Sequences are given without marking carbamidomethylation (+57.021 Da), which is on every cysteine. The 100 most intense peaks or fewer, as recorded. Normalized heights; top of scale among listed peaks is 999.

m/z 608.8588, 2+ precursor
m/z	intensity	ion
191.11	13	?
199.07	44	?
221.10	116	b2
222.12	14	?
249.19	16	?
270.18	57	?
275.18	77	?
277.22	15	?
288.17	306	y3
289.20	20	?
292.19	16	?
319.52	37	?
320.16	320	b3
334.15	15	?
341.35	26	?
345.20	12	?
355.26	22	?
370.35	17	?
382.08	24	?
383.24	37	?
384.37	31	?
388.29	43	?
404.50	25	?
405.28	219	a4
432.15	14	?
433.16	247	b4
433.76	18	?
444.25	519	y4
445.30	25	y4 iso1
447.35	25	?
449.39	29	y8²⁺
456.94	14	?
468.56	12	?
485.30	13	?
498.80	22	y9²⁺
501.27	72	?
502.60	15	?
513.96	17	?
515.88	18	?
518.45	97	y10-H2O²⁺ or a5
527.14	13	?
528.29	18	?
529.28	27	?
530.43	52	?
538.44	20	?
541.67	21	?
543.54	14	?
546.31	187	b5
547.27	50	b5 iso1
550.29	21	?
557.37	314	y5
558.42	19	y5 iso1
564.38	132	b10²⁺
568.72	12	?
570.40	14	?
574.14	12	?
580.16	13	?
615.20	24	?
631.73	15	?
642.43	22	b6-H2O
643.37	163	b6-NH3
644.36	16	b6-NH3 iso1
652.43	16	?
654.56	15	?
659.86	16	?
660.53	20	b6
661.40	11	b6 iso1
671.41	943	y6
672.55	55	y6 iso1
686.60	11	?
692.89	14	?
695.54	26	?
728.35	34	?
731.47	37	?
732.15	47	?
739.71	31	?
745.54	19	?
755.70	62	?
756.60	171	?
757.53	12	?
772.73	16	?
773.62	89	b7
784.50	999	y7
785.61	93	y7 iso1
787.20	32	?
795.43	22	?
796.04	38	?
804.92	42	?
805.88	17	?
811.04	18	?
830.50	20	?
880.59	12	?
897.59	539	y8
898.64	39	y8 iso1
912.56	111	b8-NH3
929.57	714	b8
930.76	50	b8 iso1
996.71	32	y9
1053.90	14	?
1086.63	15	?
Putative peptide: YGVILNLRPTA
Probability: 0.99
Mods: none | Theoretical neutral mass: 1215.6976 Da | Matched intensity: 78% | Order not fixed by the main ion series: Y1-G2, P9-T10

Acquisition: Conditions of this sample: organism: Myxococcus xanthus; strain: DK1622; material: cell envelope. The sample was digested using trypsin. The instrument in this experiment was LTQ Orbitrap Elite; ions were fragmented by CID. Fragment masses are of low resolution, good to about 0.5 m/z.